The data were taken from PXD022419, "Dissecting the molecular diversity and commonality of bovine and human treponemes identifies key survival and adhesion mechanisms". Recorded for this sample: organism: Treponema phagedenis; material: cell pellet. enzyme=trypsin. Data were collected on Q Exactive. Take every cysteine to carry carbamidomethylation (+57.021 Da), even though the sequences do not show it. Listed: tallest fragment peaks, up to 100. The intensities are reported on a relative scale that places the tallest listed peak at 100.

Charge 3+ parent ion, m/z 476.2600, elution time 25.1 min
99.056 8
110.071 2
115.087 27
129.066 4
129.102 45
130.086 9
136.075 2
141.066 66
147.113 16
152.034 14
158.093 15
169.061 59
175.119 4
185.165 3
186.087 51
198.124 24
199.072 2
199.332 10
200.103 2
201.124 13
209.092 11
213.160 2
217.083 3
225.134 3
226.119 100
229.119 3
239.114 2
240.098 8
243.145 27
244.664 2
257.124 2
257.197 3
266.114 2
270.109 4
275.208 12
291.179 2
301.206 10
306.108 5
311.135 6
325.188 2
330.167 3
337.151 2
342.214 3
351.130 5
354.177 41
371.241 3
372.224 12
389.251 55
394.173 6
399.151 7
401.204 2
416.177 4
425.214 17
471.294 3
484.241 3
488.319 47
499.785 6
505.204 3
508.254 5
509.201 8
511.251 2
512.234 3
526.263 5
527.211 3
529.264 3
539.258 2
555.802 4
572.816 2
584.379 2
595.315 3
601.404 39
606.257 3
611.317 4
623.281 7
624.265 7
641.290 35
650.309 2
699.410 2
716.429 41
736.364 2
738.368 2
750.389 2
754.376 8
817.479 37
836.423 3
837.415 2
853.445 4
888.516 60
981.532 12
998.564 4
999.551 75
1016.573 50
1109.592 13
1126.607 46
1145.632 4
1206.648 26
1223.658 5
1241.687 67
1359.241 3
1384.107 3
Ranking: {"ANPQQATDLVNKK": "99%"}
Formula: C60H103N19O21
Mass error: +0.4 ppm
Backbone bonds with an ion: 11 of 12
Protein match: Aspartyl/glutamyl-tRNA(Asn/Gln) amidotransferase subunit B (gatB, A0A0B7GYJ2)
Residues: 478-490
Precursor neutral mass: 1425.758 Da
Matched peaks: 226.119: int PQ, 999.551: y9-NH3, 1241.687: y11, 888.516: y8, 169.061: b2-NH3, 389.251: y3, 186.087: b2, 1016.573: y9, 488.319: y4, 129.102: y1-H2O, 716.429: y6, 354.177: int PQQ, 601.404: y5, 817.479: y7, 641.290: int PQQATD, 243.145: int NK, 198.124: int PQ-CO, 425.214: int PQQA, 147.113: y1, 158.093: a2, 201.124: int DL-CO, 275.208: y2, 372.224: y3-NH3, 301.206: y5++, 130.086: y1-NH3, 499.785: y9-H2O++, 394.173: b4-NH3, 526.263: int PQQAT, 998.564: y9-H2O, 416.177: int QATD, 471.294: y4-NH3, 330.167: int TDL, 229.119: int DL, 371.241: y3-H2O, 257.197: y2-H2O, 342.214: int VNK, 217.083: int TD, 185.165: int LV-CO, 266.114: b3-NH3, 257.124: int QQ, 699.410: y6-NH3, 213.160: int LV, 572.816: y10++, 584.379: y5-NH3, 539.258: b5, 244.664: y4++, 200.103: int QA, 401.204: int ATDL, 199.072: int TD-H2O